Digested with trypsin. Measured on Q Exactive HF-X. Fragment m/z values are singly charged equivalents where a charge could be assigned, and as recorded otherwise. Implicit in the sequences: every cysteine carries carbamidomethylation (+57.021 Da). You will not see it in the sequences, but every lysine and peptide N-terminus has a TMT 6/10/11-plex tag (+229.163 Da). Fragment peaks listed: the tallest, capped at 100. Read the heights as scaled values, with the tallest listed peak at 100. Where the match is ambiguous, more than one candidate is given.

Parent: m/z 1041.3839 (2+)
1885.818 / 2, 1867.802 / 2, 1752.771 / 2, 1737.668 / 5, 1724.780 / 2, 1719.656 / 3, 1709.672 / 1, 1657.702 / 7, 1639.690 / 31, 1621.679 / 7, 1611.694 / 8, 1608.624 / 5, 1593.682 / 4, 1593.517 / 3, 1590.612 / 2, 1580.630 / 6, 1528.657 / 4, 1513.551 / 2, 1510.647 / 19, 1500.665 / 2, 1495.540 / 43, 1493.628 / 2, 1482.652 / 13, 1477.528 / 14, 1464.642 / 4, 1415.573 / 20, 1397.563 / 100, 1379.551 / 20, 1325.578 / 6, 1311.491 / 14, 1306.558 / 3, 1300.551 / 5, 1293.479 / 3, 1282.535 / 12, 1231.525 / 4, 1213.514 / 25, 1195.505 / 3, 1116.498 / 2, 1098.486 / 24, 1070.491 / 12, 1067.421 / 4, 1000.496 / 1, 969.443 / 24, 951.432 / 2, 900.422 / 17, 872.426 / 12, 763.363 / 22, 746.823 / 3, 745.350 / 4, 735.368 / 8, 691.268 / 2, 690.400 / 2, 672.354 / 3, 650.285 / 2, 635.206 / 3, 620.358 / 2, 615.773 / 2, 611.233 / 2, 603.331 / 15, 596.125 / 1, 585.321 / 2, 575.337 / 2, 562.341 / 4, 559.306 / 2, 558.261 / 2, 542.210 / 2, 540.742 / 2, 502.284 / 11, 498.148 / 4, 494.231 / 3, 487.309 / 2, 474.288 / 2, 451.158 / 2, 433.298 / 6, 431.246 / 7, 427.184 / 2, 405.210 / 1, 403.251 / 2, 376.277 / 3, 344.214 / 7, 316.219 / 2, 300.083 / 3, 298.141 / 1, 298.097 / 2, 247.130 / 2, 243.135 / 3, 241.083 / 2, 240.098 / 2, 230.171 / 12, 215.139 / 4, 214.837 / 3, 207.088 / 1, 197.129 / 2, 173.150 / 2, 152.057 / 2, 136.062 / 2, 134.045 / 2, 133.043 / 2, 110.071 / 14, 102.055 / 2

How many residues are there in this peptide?
Number of residues: 15.

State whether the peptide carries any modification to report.
Reportable modification: yes; phosphorylation on S7 and phosphorylation on S10.

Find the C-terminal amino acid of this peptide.
Aspartate, D.

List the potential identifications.
NSATCHS[Phospho]EDS[Phospho]DLEID
Estimated probability: 99%
Next best: -

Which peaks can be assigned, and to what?
102.055 Imm-E, 110.071 Imm-H, 133.043 Imm-C(cam), 134.045 y(1), 230.171 tag ion, 247.130 y(2), 316.219 a(1), 344.214 b(1), 403.251 a(2), 431.246 b(2), 474.288 a(3), 502.284 b(3), 575.337 a(4), 585.321 b(4)-H2O, 603.331 b(4), 735.368 a(5), 745.350 b(5)-H2O, 763.363 b(5), 872.426 a(6), 900.422 b(6), 969.443 b(7)-H3PO4, 1067.421 b(7), 1098.486 b(8)-H3PO4, 1213.514 b(9)-H3PO4, 1293.479 b(9)-H2O, 1311.491 b(9), 1495.540 b(11)-H3PO4, 1593.517 b(11), 1608.624 b(12)-H3PO4, 1737.668 b(13)-H3PO4

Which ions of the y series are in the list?
y1 and y2.

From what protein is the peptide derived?
Phosducin-like protein (PDCL, Q13371), residues 287 to 301.

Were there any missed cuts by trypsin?
None were missed.

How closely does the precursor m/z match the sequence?
Computed m/z 1041.3841, giving -0.2 ppm error.